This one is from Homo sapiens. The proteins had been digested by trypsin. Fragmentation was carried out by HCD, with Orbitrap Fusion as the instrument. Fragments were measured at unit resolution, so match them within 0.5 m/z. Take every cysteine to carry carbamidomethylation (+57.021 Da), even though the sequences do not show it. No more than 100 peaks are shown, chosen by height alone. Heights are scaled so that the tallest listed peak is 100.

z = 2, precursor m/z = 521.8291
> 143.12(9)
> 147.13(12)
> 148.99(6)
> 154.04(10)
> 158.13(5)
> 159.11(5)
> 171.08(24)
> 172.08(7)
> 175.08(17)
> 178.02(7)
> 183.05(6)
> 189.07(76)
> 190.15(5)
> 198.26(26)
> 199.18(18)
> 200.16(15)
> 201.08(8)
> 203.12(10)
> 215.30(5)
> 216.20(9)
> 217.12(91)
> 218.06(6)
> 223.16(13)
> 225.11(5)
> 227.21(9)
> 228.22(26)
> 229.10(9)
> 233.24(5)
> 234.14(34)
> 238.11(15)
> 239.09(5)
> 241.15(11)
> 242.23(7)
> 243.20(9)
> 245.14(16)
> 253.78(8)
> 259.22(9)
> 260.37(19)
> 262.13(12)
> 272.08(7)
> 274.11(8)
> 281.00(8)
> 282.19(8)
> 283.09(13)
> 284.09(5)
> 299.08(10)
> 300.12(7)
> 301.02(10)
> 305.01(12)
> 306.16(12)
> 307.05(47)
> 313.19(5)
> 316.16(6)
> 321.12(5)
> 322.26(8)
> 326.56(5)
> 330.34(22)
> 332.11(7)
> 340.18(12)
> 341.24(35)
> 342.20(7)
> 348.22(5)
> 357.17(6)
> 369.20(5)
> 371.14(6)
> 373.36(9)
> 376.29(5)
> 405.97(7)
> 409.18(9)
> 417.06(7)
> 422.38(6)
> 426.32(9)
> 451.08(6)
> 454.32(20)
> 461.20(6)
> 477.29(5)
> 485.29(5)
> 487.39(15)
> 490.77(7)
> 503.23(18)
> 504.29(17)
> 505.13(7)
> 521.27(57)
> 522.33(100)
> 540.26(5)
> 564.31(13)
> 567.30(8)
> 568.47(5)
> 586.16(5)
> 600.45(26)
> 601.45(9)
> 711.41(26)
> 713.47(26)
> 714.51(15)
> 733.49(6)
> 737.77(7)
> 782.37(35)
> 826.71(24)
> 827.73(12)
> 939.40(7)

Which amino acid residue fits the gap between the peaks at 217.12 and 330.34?
With a residue mass of 113.08, leucine or isoleucine (L/I) matches the gap of 113.22.

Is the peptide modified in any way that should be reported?
No, none to report.

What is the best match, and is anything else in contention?
SELLLNILK
ID confidence: 99%

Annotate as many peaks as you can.
y1+ +K: 147.13
y2+ +L: 260.37
y3+ +I: 373.36
y4+ +N: 487.39
y5+ +L: 600.45
y5++: 301.02
y6+ +L: 713.47
y7+ +L: 826.71
b2+ +SE: 217.12
b3+ +L: 330.34
y2-NH3+: 243.20
a2+: 189.07
y5+ 13C: 601.45
y6+ 13C: 714.51
y7+ 13C: 827.73

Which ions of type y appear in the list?
y1, y2, y3, y4, y5, y6 and y7.

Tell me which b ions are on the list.
b2 and b3.

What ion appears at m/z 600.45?
m/z: 600.45 | Ion: y5+ | Description: the last 5 residues (LNILK), charge 1+